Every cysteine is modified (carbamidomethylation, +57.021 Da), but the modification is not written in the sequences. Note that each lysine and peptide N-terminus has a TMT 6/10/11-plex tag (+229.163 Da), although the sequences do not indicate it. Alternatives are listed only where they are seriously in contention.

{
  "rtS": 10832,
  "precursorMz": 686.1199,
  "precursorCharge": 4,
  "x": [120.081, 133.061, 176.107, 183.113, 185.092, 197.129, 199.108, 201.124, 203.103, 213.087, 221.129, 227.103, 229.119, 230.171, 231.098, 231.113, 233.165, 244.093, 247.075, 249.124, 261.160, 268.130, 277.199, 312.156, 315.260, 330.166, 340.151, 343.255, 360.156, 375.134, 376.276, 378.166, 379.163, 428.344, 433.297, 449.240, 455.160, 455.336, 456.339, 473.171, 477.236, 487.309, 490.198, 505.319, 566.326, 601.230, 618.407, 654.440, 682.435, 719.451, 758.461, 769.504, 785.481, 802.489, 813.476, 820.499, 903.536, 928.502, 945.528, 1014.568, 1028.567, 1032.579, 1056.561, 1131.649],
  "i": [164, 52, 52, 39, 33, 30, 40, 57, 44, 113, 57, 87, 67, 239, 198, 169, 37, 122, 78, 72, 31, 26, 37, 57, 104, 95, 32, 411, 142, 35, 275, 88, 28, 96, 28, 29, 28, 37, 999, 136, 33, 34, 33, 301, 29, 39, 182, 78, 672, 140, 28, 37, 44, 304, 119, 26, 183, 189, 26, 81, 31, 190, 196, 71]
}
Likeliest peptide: LIPEMDQIFTEVEM(+15.99)TTLEK
Posterior probability: 0.90
Monoisotopic mass: 2740.4321 Da
Error: +6.7 ppm
Intensity explained: 91%
Cleavages seen: 11 of 18
Protein match: Hypoxia up-regulated protein 1 (HYOU1, Q9Y4L1)
Protein positions: 841-859
Taxon: Homo sapiens
Order not fixed by the main ion series: P3-E4, I8-M14
Assignments: Imm-F at 120.08; int(TT-H2O) at 185.09; int(PE-CO) at 199.11; int(EV-CO) at 201.12; int(TT) at 203.10; int(TE-H2O) at 213.09; int(FT-CO) at 221.13; int(PE) at 227.10; int(EV) at 229.12; tag ion at 230.17; int(TE) at 231.10; int(FT-H2O) at 231.11; int(IF-CO) at 233.17; int(DQ) at 244.09; int(MD) at 247.08; int(FT) at 249.12; int(IF) at 261.16; int(TEV-H2O) at 312.16; a_1 at 315.26; int(TEV) at 330.17; b_1 at 343.26; int(FTE-H2O) at 360.16; int(MDQ) at 375.13; y_1 at 376.28; int(FTE) at 378.17; a_2 at 428.34; b_2 at 456.34; int(PEMD) at 473.17; int(FTEV) at 477.24; y_2-H2O at 487.31; y_2 at 505.32; int(PEMDQ) at 601.23; y_3 at 618.41; a_4 at 654.44; b_4 at 682.44; y_4 at 719.45; a_5 at 785.48; y_5-H2O at 802.49; b_5 at 813.48; y_5 at 820.50; y_6-CH4SO at 903.54; b_6 at 928.50; a_7 at 1028.57; y_7-CH4SO at 1032.58; b_7 at 1056.56; y_8-CH4SO at 1131.65

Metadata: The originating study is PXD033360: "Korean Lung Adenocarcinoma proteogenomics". Sampled organism(s): Homo sapiens. Digested with trypsin. Instrument = Q Exactive; fragmentation = HCD.